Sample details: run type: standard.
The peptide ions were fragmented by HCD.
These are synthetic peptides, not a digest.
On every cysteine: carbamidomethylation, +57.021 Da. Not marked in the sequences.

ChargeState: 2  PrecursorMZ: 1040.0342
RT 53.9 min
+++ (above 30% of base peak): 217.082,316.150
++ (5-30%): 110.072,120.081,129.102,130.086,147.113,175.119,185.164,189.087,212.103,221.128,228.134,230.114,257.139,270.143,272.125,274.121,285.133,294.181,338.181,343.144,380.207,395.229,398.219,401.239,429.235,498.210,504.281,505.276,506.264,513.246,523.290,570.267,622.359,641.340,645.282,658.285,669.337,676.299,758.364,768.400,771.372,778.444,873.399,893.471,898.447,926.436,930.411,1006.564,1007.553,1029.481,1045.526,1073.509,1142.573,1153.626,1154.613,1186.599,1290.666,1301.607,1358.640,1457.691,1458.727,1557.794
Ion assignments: y1 +K = 147.11, y2 +F = 294.18, y3 +T = 395.23, y4 +Q = 523.29, y5 +V = 622.36, y7 +GV = 778.44, y8 +D = 893.47, y9 +L = 1006.56, y10 +F = 1153.63, b2 +SE = 217.08, b3 +V = 316.15, b4 +I = 429.24, b6 +CS = 676.30, b8 +IH = 926.44, b9 +F = 1073.51, b10 +L = 1186.60, b11 +D = 1301.61, b12 +G = 1358.64, y1-H2O = 129.10, y1-NH3 = 130.09, y4-H2O = 505.28, y4-NH3 = 506.26, b6-H2O = 658.29, b7-H2O = 771.37, a2 = 189.09, a4 = 401.24, a8 = 898.45, internal QT-H2O = 212.10, internal VQ = 228.13, internal QT = 230.11, internal HF-CO = 257.14, internal DGV = 272.13, internal IC = 274.12, internal HF = 285.13, internal SIH = 338.18, internal IHF = 398.22, internal CSIH = 498.21, internal HFLD = 513.25, Imm-H = 110.07, Imm-F = 120.08
Best candidate: SEVICSIHFLDGVVQTFK (confident, 99%)
Modifications: only the fixed ones
Formula: C94H147N23O28S
Calculated monoisotopic mass: 2078.0507 Da
Precursor mass error: +1.5 ppm
Intensity explained: 76%
Order not shown by the fragments: S1-E2, C5-S6, I7-H8